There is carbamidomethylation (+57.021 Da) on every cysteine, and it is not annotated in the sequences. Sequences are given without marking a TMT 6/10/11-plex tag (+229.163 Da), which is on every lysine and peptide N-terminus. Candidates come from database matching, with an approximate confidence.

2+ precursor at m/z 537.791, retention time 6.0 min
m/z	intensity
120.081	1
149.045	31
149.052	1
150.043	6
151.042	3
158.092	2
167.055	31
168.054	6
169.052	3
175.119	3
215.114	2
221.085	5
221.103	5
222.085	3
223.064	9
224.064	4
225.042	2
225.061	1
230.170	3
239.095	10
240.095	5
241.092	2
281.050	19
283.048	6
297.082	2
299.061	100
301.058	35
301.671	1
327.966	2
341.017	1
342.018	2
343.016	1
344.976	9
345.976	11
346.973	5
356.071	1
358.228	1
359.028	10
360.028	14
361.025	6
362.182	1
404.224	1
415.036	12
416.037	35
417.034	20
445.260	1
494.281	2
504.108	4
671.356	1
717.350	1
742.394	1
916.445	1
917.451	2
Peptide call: QSPEATGR - very likely
PTMs: only the fixed ones; Formula: C41[13C]4H76N13[15N]O16; Share of listed intensity explained: 4%; Bond coverage: 5 of 7; From protein: Fructose-1,6-bisphosphatase class 1 (fbp, A0A6P1ZK35); Residues: 19-26; Observed mass: 1073.567 Da; Order taken from the database: P3-E4, T6-G7
Fragment matches: [(175.119, "y(1)"), (230.170, "tag ion"), (215.114, "y(2)-NH3"), (158.092, "y(1)-NH3"), (671.356, "b(4)"), (404.224, "y(4)"), (717.350, "y(7)"), (358.228, "b(1)"), (445.260, "b(2)"), (742.394, "b(5)")]

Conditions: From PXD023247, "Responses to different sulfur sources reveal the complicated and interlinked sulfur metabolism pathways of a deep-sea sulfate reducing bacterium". The sample is from Oceanidesulfovibrio marinus. Sample details: run type: fraction series; strain: CS1; material: cells. The proteins were cleaved with trypsin. Measured on Q Exactive Plus (HCD).